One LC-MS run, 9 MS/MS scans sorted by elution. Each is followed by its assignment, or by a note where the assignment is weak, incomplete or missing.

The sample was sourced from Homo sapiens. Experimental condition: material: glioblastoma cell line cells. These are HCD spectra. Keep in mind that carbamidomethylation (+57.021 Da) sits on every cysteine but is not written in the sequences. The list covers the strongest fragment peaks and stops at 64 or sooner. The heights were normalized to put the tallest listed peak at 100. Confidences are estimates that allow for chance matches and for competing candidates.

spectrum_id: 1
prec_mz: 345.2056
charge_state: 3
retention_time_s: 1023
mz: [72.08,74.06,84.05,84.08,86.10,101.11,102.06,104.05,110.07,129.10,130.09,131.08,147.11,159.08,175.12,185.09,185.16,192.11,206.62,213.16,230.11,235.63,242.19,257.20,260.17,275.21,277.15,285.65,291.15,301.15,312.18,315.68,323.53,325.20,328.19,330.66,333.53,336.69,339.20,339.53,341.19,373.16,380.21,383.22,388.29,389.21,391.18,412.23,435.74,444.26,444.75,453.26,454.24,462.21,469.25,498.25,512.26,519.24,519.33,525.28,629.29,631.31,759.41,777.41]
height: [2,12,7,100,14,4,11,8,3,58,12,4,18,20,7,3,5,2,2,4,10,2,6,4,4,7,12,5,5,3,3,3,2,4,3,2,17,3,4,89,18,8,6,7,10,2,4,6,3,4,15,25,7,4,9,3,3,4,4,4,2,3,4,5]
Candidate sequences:
#1 KKEEMLKK: 90%
Modifications: none
Molecular formula: C45H84N12O13S
Calculated mass: 1032.6002 Da
Bonds covered: 6 of 7
Protein match: Protein DEK (DEK, P35659)
Residues: 144-151
Fragment assignments: 84.08: imm K-NH3 | 339.53: p-NH3+++ | 129.10: b2++ | 453.26: y7++ | 147.11: y1 | 444.75: y7-NH3++ | 86.10: imm L/I | 74.06: y1++ | 130.09: y1-NH3 | 102.06: imm E | 388.29: y3 | 104.05: imm M | 275.21: y2 | 84.05: imm E-H2O | 242.19: int. LK | 380.21: b6++ | 777.41: y6 | 519.33: y4 | 444.26: b7++ | 759.41: b6 | 260.17: y4++ | 339.20: p-H2O+++ | 257.20: b2 | 101.11: a1 | 315.68: y5-H2O++ | 498.25: b4-NH3 | 435.74: b7-NH3++ | 389.21: y6++ | 629.29: b5-NH3

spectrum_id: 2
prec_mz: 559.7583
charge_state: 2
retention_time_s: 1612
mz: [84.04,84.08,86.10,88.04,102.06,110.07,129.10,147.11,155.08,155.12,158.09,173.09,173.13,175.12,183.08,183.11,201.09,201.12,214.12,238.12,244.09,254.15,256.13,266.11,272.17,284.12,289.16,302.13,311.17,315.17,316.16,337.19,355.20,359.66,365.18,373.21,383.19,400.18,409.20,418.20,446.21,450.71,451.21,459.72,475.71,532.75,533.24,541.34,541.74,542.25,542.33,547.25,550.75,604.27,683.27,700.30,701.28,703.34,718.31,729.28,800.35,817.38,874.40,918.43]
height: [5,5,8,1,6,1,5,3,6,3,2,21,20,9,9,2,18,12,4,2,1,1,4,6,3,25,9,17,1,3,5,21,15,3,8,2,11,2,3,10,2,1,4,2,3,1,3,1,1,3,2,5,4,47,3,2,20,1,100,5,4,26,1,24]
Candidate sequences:
#1 EATVNGEENR: 99%
Modifications: none
Molecular formula: C43H71N15O20
Calculated mass: 1117.5000 Da
Bonds covered: 8 of 9
Protein match: F-box-like/WD repeat-containing protein TBL1X (TBL1X, O60907)
Residues: 192-201
Fragment assignments: 718.31: y6 | 604.27: y5 | 817.38: y7 | 284.12: b3-H2O | 918.43: y8 | 173.09: a2 | 173.13: int. TV-CO | 701.28: y6-NH3 | 201.09: b2 | 302.13: b3 | 201.12: int. TV | 383.19: b4-H2O | 418.20: y3 | 175.12: y1 | 289.16: y2 | 183.08: b2-H2O | 102.06: a1 | 84.04: imm E-H2O | 547.25: y4 | 800.35: y7-NH3 | 550.75: p-H2O++ | 214.12: int. VN | 451.21: y8-NH3++ | 359.66: y6++ | 409.20: y7++ | 315.17: int. TVN | 459.72: y8++ | 183.11: int. TV-H2O | 158.09: y1-NH3 | 700.30: y6-H2O | 400.18: y7-H2O++ | 450.71: y8-H2O++ | 244.09: int. EN

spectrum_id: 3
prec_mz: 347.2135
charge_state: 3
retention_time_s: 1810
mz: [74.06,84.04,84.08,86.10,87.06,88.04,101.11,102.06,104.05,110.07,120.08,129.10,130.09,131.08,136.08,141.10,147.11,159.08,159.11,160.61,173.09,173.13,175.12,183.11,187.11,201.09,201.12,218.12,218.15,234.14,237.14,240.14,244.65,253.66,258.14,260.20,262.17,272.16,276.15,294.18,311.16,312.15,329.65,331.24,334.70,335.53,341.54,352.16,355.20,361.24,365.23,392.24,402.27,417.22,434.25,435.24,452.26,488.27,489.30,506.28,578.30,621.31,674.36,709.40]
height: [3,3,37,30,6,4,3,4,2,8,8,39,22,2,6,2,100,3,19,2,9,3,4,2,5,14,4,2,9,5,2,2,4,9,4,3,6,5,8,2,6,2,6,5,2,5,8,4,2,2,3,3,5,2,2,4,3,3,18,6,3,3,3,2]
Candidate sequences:
#1 KVHSVSALAK: 99%
Modifications: none
Molecular formula: C46H82N14O13
Calculated mass: 1038.6186 Da
Bonds covered: 7 of 9
Protein match: Ubiquitin-conjugating enzyme E2 variant 3 (UEVLD, Q8IX04)
Residues: 407-416
Fragment assignments: 147.11: y1 | 129.10: y1-H2O | 84.08: imm K-NH3 | 86.10: imm L/I | 130.09: y1-NH3 | 159.11: int. SV-CO | 489.30: y5 | 218.15: y2 | 341.54: p-NH3+++ | 110.07: imm H | 187.11: int. SV | 331.24: y3 | 402.27: y4 | 272.16: int. SAL | 435.24: b4-NH3 | 258.14: int. VSA | 201.12: y2-NH3 | 452.26: b4 | 159.08: int. SA | 101.11: a1 | 74.06: y1++ | 365.23: b3 | 434.25: b4-H2O | 218.12: b4-NH3++ | 709.40: b7 | 237.14: int. VH | 240.14: int. VSA-H2O | 355.20: b7++ | 131.08: int. SA-CO

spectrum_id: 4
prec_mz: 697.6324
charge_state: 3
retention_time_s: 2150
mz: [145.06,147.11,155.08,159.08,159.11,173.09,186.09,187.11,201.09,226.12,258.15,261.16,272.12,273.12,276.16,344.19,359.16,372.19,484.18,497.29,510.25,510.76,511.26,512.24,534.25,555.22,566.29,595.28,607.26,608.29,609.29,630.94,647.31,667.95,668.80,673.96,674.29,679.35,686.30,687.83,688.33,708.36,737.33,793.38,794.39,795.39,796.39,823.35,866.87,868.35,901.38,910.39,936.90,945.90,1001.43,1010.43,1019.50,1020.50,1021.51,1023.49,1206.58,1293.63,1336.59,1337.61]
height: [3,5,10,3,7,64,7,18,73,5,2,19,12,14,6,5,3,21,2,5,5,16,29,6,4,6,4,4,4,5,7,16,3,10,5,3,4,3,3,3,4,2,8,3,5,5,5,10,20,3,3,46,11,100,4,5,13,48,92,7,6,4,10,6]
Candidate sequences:
#1 AEASSGDHPTDTEMKEEQ[Deamidated]K: 99%
Modifications: deamidation on Q18
Molecular formula: C83H131N23O38S
Calculated mass: 2089.8746 Da
Bonds covered: 12 of 18
Protein match: Peptidyl-prolyl cis-trans isomerase FKBP4 (FKBP4, Q02790)
Residues: 427-445
Fragment assignments: 945.90: y17++ | 201.09: b2 | 173.09: a2 | 910.39: y16++ | 866.87: y15++ | 630.94: y17+++ | 272.12: b3 | 936.90: y17-H2O++ | 823.35: y14++ | 1336.59: y11 | 737.33: y12++ | 512.24: y8++ | 276.16: y2 | 1010.43: y18++ | 668.80: y11++ | 147.11: y1 | 674.29: y18+++ iso1 | 534.25: y4 | 607.26: y16+++ | 1001.43: y18-H2O++ | 673.96: y18+++ | 901.38: y16-H2O++ | 145.06: int. SG | 159.08: int. AS | 359.16: b4 | 793.38: y6 | 258.15: y2-H2O

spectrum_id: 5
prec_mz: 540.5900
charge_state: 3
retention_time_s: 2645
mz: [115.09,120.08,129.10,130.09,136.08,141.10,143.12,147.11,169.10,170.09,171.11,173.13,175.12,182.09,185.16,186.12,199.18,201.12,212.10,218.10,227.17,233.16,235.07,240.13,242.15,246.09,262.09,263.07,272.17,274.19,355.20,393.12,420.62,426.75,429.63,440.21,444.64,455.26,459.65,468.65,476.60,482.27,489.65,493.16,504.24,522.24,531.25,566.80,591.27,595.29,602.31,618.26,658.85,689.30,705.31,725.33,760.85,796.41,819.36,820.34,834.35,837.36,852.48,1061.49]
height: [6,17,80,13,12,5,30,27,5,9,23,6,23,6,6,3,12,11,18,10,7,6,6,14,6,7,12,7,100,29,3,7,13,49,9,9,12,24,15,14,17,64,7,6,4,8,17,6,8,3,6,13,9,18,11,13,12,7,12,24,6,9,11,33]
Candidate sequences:
#1 VAMEKPASTNSDDVR: 90%
Modifications: none
Molecular formula: C65H110N20O26S
Calculated mass: 1618.7621 Da
Bonds covered: 10 of 14
Protein match: Glucose-6-phosphate 1-dehydrogenase (G6PD, P11413)
Residues: 271-285
Fragment assignments: 1061.49: y10 | 143.12: a2 | 274.19: y2 | 175.12: y1 | 171.11: b2 | 531.25: y10++ | 725.33: y13++ | 760.85: y14++ | 705.31: y6 | 440.21: y12+++ | 522.24: y10-H2O++ | 591.27: y5 | 796.41: b8-H2O | 504.24: y4 | 595.29: y11++ | 355.20: int. EKP

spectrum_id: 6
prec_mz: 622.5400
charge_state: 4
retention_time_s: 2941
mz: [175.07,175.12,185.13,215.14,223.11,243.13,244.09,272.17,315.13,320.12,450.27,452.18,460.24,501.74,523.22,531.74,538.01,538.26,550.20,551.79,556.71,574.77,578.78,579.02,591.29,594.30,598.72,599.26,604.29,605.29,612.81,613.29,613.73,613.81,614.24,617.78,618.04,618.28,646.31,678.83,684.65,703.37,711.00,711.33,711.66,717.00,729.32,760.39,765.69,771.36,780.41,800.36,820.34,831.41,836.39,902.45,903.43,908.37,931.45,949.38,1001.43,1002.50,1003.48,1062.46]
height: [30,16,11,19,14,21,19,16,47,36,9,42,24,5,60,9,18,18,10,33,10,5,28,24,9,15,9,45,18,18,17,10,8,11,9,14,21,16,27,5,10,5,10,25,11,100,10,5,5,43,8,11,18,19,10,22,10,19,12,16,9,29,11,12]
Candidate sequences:
#1 SSYPDHKEGEDPNKAEELPSEK isolated at M+1: 90%
Modifications: none
Molecular formula: C105H160N28O42
Calculated mass: 2485.1245 Da
Bonds covered: 12 of 21
Protein match: Cytoplasmic 60S subunit biogenesis factor ZNF622 (ZNF622, Q969S3)
Residues: 351-372
Fragment assignments: 717.00: y19+++ | 771.36: y20+++ | 320.12: b3-H2O | 175.07: b2 | 646.31: y17+++ | 460.24: y4 | 902.45: y8 | 618.04: p-NH3++++ | 831.41: y7 | 538.26: y19++++ iso1 | 538.01: y19++++ | 612.81: y11-NH3++ | 617.78: p-H2O++++ | 1062.46: b19++ | 800.36: y21+++ | 550.20: b5 | 684.65: y18+++ | 836.39: y15++ | 614.24: b11-H2O++ | 1001.43: b9 | 678.83: y12++

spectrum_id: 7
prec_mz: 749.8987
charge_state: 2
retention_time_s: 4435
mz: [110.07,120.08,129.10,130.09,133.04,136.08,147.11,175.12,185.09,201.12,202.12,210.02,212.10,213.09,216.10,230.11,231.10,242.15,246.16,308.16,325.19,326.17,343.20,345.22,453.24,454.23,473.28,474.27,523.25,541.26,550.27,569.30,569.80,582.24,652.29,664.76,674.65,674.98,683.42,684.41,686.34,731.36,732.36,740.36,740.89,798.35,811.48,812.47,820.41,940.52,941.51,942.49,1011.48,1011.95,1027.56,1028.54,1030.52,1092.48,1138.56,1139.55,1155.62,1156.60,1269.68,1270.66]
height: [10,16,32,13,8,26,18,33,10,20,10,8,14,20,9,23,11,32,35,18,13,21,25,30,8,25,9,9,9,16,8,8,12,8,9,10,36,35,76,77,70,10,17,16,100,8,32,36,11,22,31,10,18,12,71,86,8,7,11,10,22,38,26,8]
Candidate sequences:
#1 QTLQSEQ[Deamidated]PLQVAR: 45%
#2 QTLQSEQPLQ[Deamidated]VAR: 40%
#3 QTLQ[Deamidated]SEQPLQVAR: 15%
The peaks do not settle the modification site.
Protein match: 26S proteasome regulatory subunit 7 (PSMC2, P35998)
Residues: 85-97
Fragment assignments for the leading candidate: 740.89: p-H2O++ | 1028.54: y9 | 683.42: y6 | 1156.60: y10 | 812.47: y7 | 246.16: y2 | 175.12: y1 | 242.15: int. LQ | 941.51: y8 | 345.22: y3 | 1269.68: y11 | 454.23: b4-NH3 | 343.20: b3 | 230.11: b2 | 326.17: b3-NH3 | 213.09: b2-NH3 | 541.26: b5-NH3 | 212.10: b2-H2O | 325.19: b3-H2O | 569.80: y10-H2O++ | 202.12: a2 | 473.28: y4 | 216.10: int. QS | 453.24: b4-H2O

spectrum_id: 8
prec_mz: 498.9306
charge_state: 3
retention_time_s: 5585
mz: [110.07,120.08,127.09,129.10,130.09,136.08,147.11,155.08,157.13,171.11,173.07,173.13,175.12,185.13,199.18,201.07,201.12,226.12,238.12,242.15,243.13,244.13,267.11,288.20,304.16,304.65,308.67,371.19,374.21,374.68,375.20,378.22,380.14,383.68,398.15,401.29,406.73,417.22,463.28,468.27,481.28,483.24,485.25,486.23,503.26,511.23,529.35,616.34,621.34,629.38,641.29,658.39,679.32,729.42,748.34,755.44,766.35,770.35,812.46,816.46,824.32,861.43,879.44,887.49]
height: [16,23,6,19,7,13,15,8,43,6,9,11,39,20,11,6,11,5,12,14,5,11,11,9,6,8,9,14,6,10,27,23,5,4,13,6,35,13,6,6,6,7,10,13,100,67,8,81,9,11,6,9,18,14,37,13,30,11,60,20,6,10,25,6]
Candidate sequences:
#1 HEMLPASLIQAQ[Deamidated]R: 98%
Modifications: deamidation on Q12
Molecular formula: C64H107N19O20S
Calculated mass: 1493.7660 Da
Bonds covered: 11 of 12
Protein match: 6-phosphogluconate dehydrogenase, decarboxylating (PGD, P52209)
Residues: 435-447
Fragment assignments: 503.26: y4 | 616.34: y5 | 511.23: b4 | 175.12: y1 | 748.34: b7-H2O | 766.35: b7 | 375.20: y3 | 879.44: b8 | 816.46: y7 | 679.32: b6 | 110.07: imm H | 729.42: y6 | 242.15: int. IQ | 398.15: b3 | 486.23: y4-NH3 | 173.13: int. SL-CO | 267.11: b2 | 201.12: int. SL | 374.68: b7-H2O++ | 485.25: y4-H2O | 861.43: b8-H2O | 308.67: y5++ | 304.65: b5++ | 483.24: a4 | 304.16: y2 | 887.49: y8 | 380.14: b3-H2O | 383.68: b7++

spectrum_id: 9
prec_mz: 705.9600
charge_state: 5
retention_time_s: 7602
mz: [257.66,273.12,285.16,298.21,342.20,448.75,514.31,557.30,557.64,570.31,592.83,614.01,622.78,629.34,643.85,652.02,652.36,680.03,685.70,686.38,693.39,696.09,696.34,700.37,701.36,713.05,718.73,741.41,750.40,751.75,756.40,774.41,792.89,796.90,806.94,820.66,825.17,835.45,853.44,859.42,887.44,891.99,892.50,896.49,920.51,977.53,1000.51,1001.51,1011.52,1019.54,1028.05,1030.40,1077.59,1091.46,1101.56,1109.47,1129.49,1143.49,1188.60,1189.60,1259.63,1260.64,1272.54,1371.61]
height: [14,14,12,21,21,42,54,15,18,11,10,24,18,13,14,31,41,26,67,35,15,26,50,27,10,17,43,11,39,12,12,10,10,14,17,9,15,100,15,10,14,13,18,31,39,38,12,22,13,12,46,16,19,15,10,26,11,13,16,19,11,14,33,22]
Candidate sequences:
#1 LLNCSFKCSYVVTNGLGINVFKDPVADPNKR: 90%
Modifications: only the fixed ones
Molecular formula: C156H249N43O46S2
Calculated mass: 3524.7908 Da
Bonds covered: 17 of 30
Protein match: Nicotinamide phosphoribosyltransferase (NAMPT, P43490)
Residues: 394-424
Fragment assignments: 835.45: y15++ | 685.70: y19+++ | 514.31: y4 | 1028.05: y19++ | 718.73: y20+++ | 448.75: y8++ | 652.36: y18+++ iso1 | 750.40: y13++ | 920.51: y17++ | 977.53: y18++ | 652.02: y18+++ | 896.49: y8 | 700.37: y6 | 614.01: y17+++ | 1077.59: y20++ | 806.94: y14++ | 693.39: y12++ | 557.30: y15+++ | 257.66: y4++ | 273.12: int. TNG | 643.85: y11++ | 891.99: y16++ | 1011.52: y9 | 629.34: y5 | 285.16: int. NGL | 1019.54: y19-NH3++ | 751.75: y21+++ | 570.31: y10++